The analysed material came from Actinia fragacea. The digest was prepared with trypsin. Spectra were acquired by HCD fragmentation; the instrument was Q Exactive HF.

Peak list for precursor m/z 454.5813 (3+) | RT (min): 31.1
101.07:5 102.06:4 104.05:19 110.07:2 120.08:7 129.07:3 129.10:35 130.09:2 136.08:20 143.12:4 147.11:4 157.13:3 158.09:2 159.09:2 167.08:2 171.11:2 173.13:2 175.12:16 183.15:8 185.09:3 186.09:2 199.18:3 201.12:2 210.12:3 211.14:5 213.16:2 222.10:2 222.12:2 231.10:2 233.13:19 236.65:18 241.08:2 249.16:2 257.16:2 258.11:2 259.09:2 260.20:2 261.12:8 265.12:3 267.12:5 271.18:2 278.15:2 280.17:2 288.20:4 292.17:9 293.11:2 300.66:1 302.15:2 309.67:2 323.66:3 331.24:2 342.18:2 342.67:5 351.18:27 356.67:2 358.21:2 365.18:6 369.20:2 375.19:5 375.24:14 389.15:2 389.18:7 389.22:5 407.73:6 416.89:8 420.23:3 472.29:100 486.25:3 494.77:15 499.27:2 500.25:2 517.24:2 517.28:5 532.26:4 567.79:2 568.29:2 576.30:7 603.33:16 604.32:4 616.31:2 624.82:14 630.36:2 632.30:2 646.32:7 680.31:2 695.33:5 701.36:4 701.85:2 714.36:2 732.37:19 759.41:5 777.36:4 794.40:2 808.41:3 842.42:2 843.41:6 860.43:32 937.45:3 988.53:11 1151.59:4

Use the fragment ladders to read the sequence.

Neutral precursor mass: 1360.722 Da, from m/z 454.5813 at charge 3+.

y ions: C-terminus first, starting mass water plus a proton (19.018):
y1 175.12: +156.10 = R
y2 288.20: +113.08 = L/I
y3 375.24: +87.04 = S
y4 472.29: +97.05 = P
y5 603.33: +131.04 = M
y6 732.37: +129.04 = E
y7 860.43: +128.06 = Q
y8 988.53: +128.10 = K
y9 1151.59: +163.06 = Y
MH+ minus the last y ion: 210.14 = a gap that could be L/I + P

From the N-terminus, the b series, with one proton (1.007) as its origin:
b2 211.14: +210.13 = a gap that could be L/I + P
b 630.36: +419.22 = a stretch of undetermined residues
b 759.41: +129.05 = E

What the steps support is <gap 210.13>YKQEMPSLR; they leave the rest open. Each L may be isoleucine.

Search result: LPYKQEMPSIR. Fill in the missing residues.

The gap of 210.13 is LP, calculated 210.137.
Its calculated mass is 1360.717 Da, and the precursor gives 1360.722.

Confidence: confident, 99%
Labelled peaks: imm. Q 101.07, imm. E 102.06, imm. M 104.05, imm. Y 136.08, y1-NH3 158.09, internal PS-H2O 167.08, internal SI-CO 173.13, y1 175.12, a2 183.15, internal PS 185.09, internal SI 201.12, b2 211.14, internal PY-CO 233.13, y4++ 236.65, internal KQ 257.16, internal QE 258.11, internal PY 261.12, y2-NH3 271.18, y2 288.20, internal YK 292.17, y3-NH3 358.21, y3 375.24, internal QEM 389.15, internal PYK 389.22, y10+++ 416.89, internal YKQ 420.23, y4 472.29, y8-NH3++ 486.25, y8++ 494.77, internal KQEM 517.24, internal PYKQ 517.28, y9-NH3++ 567.79, y9-NH3++ isotope 568.29, y9++ 576.30, y5 603.33, y10-NH3++ 616.31, y10++ 624.82, b5 630.36, internal PYKQE 646.32, y6-H2O 714.36, y6 732.37, b6 759.41, internal PYKQEM 777.36, y7-H2O 842.42, y7-NH3 843.41, y7 860.43, y8 988.53, y9 1151.59